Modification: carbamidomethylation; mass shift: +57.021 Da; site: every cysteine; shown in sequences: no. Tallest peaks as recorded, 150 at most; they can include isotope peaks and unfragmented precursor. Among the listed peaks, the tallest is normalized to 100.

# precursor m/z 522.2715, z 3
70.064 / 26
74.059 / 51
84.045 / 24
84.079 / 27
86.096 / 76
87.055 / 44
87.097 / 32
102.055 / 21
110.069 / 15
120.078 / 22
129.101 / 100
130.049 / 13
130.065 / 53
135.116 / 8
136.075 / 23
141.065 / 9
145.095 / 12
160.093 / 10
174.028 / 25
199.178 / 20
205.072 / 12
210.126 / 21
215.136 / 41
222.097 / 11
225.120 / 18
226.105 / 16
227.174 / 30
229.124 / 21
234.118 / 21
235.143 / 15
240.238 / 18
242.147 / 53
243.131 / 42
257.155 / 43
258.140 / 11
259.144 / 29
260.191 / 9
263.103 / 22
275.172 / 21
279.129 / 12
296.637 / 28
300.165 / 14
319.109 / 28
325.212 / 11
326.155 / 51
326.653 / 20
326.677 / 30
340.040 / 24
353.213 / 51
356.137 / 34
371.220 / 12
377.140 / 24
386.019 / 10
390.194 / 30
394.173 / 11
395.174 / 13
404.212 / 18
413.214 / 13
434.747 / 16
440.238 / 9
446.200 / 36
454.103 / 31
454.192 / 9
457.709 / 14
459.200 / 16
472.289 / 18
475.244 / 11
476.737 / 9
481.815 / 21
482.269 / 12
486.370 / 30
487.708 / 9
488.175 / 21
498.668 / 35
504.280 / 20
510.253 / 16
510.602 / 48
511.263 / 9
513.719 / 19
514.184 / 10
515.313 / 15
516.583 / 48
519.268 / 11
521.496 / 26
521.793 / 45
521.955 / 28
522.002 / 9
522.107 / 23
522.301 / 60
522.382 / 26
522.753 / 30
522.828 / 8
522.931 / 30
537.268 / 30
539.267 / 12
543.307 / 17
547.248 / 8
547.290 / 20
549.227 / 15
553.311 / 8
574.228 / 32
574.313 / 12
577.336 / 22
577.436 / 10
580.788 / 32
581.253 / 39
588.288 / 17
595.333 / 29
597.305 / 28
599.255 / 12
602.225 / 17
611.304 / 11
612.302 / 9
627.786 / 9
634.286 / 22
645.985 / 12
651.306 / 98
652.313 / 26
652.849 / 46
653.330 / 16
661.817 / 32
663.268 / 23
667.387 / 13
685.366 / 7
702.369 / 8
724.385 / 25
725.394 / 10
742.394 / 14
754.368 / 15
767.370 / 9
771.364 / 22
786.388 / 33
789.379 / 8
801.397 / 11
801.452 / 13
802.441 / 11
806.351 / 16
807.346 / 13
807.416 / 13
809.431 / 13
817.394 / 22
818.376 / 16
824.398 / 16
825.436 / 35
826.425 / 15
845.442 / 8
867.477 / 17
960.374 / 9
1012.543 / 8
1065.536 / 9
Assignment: ELEKLETANFDQK
P(correct): 90%
Formula: C68H109N17O25
Error: +9.3 ppm
Explained intensity: 32%
Bond coverage: 8 of 12
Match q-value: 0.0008
Observed mass: 1563.793 Da
Residues whose order the peaks leave open: E1-L2, K4-E6, T7-A8
Peak labels: 129.101 [y1-H2O], 651.306 [y5], 86.096 [L/I immonium], 74.059 [y1^2+], 326.155 [y5^2+], 516.583 [precursor-NH3^3+], 87.055 [N immonium], 243.131 [b2], 215.136 [a2], 825.436 [b7-H2O], 661.817 [y11^2+], 390.194 [y3], 537.268 [y4], 595.333 [b5-H2O], 597.305 [y10^2+], 84.079 [K-NH3 immonium], 652.313 [y5 iso1], 724.385 [b6-H2O], 377.140 [internal NFD], 120.078 [F immonium], 634.286 [y5-NH3], 275.172 [y2], 102.055 [a1], 225.120 [b2-H2O], 588.288 [b10^2+], 653.330 [y11-NH3^2+], 806.351 [y7-NH3], 826.425 [b7-NH3], 742.394 [b6], 413.214 [b7-H2O^2+], 482.269 [b4-H2O], 258.140 [y2-NH3], 725.394 [b6-H2O iso1]

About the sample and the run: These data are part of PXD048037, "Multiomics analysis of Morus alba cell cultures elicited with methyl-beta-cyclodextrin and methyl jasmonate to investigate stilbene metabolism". The sample was taken from Morus alba. Recorded for this sample: material: suspension culture cells; extract: total protein, phenol extraction, tryptic digest; time: 24 h. Protein digestion was performed with trypsin. Fragment spectra were generated by CID and measured on 6550 iFunnel Q-TOF LC/MS.